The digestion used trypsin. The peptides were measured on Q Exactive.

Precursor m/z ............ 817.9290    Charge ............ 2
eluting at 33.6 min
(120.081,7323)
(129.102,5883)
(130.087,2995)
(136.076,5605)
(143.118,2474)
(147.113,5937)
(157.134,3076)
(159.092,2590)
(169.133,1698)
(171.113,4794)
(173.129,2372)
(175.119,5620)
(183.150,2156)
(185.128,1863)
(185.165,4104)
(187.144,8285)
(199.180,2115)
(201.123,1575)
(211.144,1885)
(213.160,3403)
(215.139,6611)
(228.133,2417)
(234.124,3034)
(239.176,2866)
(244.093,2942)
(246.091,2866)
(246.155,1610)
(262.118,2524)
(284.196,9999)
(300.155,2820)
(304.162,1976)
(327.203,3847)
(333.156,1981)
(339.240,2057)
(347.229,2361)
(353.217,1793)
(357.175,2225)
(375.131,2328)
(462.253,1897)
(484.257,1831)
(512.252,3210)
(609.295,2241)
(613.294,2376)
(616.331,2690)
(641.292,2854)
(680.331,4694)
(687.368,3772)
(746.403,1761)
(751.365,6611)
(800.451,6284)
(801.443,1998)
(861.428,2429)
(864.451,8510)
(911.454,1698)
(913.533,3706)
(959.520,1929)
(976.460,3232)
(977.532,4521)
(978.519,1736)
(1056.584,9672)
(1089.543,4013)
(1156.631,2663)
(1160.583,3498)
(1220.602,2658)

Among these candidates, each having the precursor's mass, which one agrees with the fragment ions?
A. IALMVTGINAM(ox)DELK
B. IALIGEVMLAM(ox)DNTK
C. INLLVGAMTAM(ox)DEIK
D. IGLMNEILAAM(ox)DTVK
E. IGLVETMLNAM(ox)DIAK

Best fit: D
b and y ions matched in the spectrum: 3 for A, 2 for B, 3 for C, 10 for D and 3 for E.

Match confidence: 0.99
Peaks accounted for: y1+ = 147.113 | y3+ = 347.229 | y4+ = 462.253 | y5+ = 609.295 | y6+ = 680.331 | y7+ = 751.365 | y8+ = 864.451 | y9+ = 977.532 | b2+ = 171.113 | b3+ = 284.196 | y1-H2O+ = 129.102 | y1-NH3+ = 130.087 | y6-CH4SO+ = 616.331 | y7-CH4SO+ = 687.368 | y8-CH4SO+ = 800.451 | y9-CH4SO+ = 913.533 | y9-H2O+ = 959.520 | y10-NH3+ = 1089.543 | b5-NH3+ = 512.252 | b6-NH3+ = 641.292 | a2+ = 143.118 | int(NEI) = 357.175 | int(MNE) = 375.131